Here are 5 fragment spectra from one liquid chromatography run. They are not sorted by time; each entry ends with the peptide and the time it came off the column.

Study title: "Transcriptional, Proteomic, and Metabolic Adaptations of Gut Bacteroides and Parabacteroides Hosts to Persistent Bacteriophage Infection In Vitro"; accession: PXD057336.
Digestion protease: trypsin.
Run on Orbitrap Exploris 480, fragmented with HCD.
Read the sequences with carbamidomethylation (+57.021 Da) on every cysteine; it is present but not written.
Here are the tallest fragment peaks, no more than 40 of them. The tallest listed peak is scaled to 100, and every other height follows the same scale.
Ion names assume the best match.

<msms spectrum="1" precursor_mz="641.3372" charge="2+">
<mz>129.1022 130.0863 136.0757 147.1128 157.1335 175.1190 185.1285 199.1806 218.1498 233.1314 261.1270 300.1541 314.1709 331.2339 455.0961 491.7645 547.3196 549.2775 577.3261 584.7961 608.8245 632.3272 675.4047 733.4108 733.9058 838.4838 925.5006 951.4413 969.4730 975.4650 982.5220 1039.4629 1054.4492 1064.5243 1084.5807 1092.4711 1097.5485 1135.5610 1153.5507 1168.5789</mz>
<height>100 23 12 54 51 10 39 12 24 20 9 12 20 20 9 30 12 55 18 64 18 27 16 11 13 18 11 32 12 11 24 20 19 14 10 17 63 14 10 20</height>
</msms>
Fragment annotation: {"y1": 147.1128, "y2": 218.1498, "y3": 331.2339, "y6": 675.4047, "y8": 925.5006, "y9": 982.5220, "y9 2+": 491.7645, "y10": 1097.5485, "y10 2+": 549.2775, "y11": 1168.5789, "y11 2+": 584.7961, "b2": 185.1285, "b3": 300.1541, "b9": 951.4413, "b10": 1064.5243, "b11": 1135.5610, "y1-H2O": 129.1022, "y1-NH3": 130.0863, "a2": 157.1335, "p-H2O 2+": 632.3272, "imm(Y)": 136.0757}
Best hit: LADGSYKTDLAK
Chance of being right: 0.99
RT: 40.7 min

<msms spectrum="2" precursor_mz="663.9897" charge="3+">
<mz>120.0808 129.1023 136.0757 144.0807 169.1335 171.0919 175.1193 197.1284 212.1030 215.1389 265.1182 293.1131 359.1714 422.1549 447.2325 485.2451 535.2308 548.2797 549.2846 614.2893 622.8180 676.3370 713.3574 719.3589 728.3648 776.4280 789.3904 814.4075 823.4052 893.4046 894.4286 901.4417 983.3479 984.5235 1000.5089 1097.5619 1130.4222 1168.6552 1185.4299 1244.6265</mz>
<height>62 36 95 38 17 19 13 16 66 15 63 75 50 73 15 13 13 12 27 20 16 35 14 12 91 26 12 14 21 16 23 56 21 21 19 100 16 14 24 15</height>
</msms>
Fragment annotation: {"y5": 485.2451, "y6": 614.2893, "y7": 713.3574, "y8": 814.4075, "y9": 901.4417, "y10": 1000.5089, "y11": 1097.5619, "y11 2+": 549.2846, "y12": 1244.6265, "y12 2+": 622.8180, "y14 2+": 728.3648, "b2": 293.1131, "b3": 422.1549, "b7": 893.4046, "y1-H2O": 129.1023, "y14-H2O 2+": 719.3589, "a2": 265.1182, "int PV-CO": 169.1335, "int PV": 197.1284, "int PN": 212.1030, "int PNF": 359.1714, "imm(F)": 120.0808, "imm(Y)": 136.0757}
Best hit: YEEIPNFPVSTVEGHSGK
Chance of being right: 0.99
Likely interfering peptide: GVGVLSREDAIAFGATGGTGR, charge 3, m/z 664.35; its peaks: y1 175.1193, y5 447.2325, y6 548.2797, y8 676.3370, y9 823.4052
RT: 68.8 min

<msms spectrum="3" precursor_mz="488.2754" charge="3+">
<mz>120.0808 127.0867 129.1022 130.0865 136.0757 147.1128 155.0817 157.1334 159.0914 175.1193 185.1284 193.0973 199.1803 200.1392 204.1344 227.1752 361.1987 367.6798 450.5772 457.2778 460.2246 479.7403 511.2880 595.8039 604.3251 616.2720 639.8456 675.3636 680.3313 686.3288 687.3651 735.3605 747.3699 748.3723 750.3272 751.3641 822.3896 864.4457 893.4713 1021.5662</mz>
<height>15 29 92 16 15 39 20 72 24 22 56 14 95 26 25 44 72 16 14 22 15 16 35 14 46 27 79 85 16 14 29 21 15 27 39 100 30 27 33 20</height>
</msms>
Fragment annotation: {"y1": 147.1128, "y2": 204.1344, "y8": 893.4713, "y9": 1021.5662, "y9 2+": 511.2880, "y10 2+": 604.3251, "y11 2+": 639.8456, "y12 2+": 675.3636, "y12 3+": 450.5772, "b2": 185.1284, "y1-H2O": 129.1022, "y1-NH3": 130.0865, "a2": 157.1334, "imm(F)": 120.0808, "imm(W)": 159.0914}
Best hit: LAAWKEEGKFVGK
Chance of being right: 0.99
RT: 47.8 min

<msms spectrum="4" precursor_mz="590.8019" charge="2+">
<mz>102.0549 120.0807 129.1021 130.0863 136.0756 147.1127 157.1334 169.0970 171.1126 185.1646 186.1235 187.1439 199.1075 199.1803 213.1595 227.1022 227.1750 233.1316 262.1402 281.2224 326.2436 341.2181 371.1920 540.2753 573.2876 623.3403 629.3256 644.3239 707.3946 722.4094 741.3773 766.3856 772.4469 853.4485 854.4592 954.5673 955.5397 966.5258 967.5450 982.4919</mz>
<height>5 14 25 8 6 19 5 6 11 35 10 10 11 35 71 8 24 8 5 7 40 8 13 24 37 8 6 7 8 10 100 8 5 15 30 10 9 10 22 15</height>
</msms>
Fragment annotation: {"y1": 147.1127, "y5": 623.3403, "y6": 722.4094, "y7": 853.4485, "y8": 982.4919, "y9 2+": 540.2753, "b2": 199.1075, "y1-H2O": 129.1021, "y1-NH3": 130.0863, "a2": 171.1126, "imm(E)": 102.0549, "imm(F)": 120.0807}
Best hit: TPEMVTDFIK
Chance of being right: 0.99
Likely interfering peptide: VLILPAPAEEK, charge 2, m/z 590.35; its peaks: b2 213.1595, b3 326.2436, y5 573.2876, y6 644.3239, y7 741.3773, y8 854.4592, y9 967.5450
RT: 75.6 min

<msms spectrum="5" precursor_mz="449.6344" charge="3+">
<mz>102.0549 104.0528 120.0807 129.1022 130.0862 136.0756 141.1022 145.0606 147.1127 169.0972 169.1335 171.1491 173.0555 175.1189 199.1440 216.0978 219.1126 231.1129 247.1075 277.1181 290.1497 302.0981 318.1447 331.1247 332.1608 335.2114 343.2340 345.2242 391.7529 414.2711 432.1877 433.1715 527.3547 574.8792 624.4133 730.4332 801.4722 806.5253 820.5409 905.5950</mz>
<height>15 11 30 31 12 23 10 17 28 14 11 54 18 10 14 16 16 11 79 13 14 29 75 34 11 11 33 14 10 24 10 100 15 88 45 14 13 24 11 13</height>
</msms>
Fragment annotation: {"y1": 147.1127, "y3": 343.2340, "y4": 414.2711, "y5": 527.3547, "y11 2+": 574.8792, "y12 2+": 624.4133, "b2": 199.1440, "b8": 820.5409, "y1-H2O": 129.1022, "y1-NH3": 130.0862, "a2": 171.1491}
Best hit: VVLRLPAALAPVK
Chance of being right: 0.99
RT: 77.6 min